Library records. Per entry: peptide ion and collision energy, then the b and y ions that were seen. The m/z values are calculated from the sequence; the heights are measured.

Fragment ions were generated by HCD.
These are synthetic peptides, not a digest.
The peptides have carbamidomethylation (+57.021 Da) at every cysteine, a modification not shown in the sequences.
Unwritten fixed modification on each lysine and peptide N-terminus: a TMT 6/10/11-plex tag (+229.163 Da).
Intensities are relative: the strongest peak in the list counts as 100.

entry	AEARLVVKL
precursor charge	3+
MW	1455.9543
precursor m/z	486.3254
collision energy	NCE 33
#m/z (Th) | rel_int | annotation
132.102 | 3 | y1
301.207 | 6 | b1
329.198 | 30 | b4++
385.740 | 3 | b5++
430.250 | 50 | b2
435.274 | 4 | b6++
478.845 | 1 | y6++
484.808 | 4 | b7++
489.360 | 27 | y2
501.287 | 6 | b3
514.363 | 100 | y7++
578.884 | 4 | y8++
588.428 | 27 | y3
687.497 | 11 | y4
800.581 | 9 | y5

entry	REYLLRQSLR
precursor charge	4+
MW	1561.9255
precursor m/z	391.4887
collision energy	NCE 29
#m/z (Th) | rel_int | annotation
175.119 | 48 | y1
188.121 | 2 | y3++
193.639 | 19 | b1++
258.161 | 23 | b2++
288.203 | 19 | y2
330.201 | 10 | y5++
339.692 | 36 | b3++
354.220 | 44 | b6+++
375.235 | 47 | y3
386.743 | 100 | y6++
396.234 | 72 | b4++
396.907 | 11 | b7+++
425.917 | 41 | b8+++
443.285 | 93 | y7++
452.776 | 45 | b5++
463.612 | 31 | b9+++
503.294 | 51 | y4
524.817 | 64 | y8++
530.827 | 16 | b6++
589.338 | 27 | y9++
638.372 | 8 | b8++
791.461 | 3 | b4

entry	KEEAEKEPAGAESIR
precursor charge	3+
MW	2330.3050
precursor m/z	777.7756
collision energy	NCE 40
#m/z (Th) | rel_int | annotation
175.119 | 73 | y1
288.203 | 8 | y2
294.218 | 2 | b1++
358.739 | 7 | b2++
375.235 | 40 | y3
423.260 | 10 | b3++
504.278 | 4 | y4
523.300 | 4 | b5++
575.315 | 4 | y5
587.428 | 17 | b1
632.336 | 15 | y6
643.867 | 11 | y10++
701.929 | 16 | b6++
703.373 | 6 | y7
708.388 | 3 | y11++
716.471 | 11 | b2
743.907 | 10 | y12++
766.450 | 32 | b7++
800.426 | 100 | y8
808.428 | 5 | y13++
814.977 | 3 | b8++
845.513 | 20 | b3
850.495 | 8 | b9++
872.949 | 6 | y14++
879.006 | 12 | b10++
914.525 | 8 | b11++
916.550 | 8 | b4
929.469 | 15 | y9
979.046 | 14 | b12++
1022.562 | 10 | b13++
1045.593 | 15 | b5
1286.727 | 6 | y10
1415.769 | 2 | y11
1744.891 | 2 | y14

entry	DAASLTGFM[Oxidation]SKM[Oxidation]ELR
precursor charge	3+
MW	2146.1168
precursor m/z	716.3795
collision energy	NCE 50
#m/z (Th) | rel_int | annotation
175.119 | 75 | y1
288.203 | 63 | y2
345.197 | 84 | b1
416.234 | 56 | b2
417.246 | 17 | y3
487.271 | 76 | b3
574.303 | 100 | b4
687.387 | 21 | b5
788.435 | 14 | b6
845.457 | 16 | b7
992.525 | 6 | b8

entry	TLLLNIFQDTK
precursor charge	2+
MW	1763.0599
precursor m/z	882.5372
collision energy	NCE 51
#m/z (Th) | rel_int | annotation
331.218 | 100 | b1
376.276 | 12 | y1
444.302 | 70 | b2
477.323 | 16 | y2
557.386 | 36 | b3
592.350 | 2 | y3
670.470 | 10 | b4
784.513 | 7 | b5

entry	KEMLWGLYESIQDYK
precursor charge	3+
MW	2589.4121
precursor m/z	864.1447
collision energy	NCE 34
#m/z (Th) | rel_int | annotation
270.173 | 2 | y2++
294.218 | 1 | b1++
358.739 | 11 | b2++
376.276 | 31 | y1
391.716 | 3 | y4++
424.259 | 21 | b3++
480.801 | 35 | b4++
539.339 | 66 | y2
573.841 | 33 | b5++
587.428 | 4 | b1
602.352 | 100 | b6++
654.366 | 42 | y3
658.894 | 94 | b7++
716.471 | 4 | b2
740.425 | 47 | b8++
782.425 | 54 | y4
804.947 | 57 | b9++
847.511 | 7 | b3
848.463 | 38 | b10++
895.509 | 15 | y5
905.005 | 5 | b11++
960.595 | 10 | b4
969.034 | 4 | b12++
982.541 | 24 | y6
1026.547 | 8 | b13++
1108.079 | 1 | b14++
1111.583 | 13 | y7
1146.675 | 4 | b5
1203.696 | 7 | b6
1274.647 | 8 | y8
1316.780 | 5 | b7
1387.731 | 2 | y9
1444.752 | 3 | y10
1479.843 | 1 | b8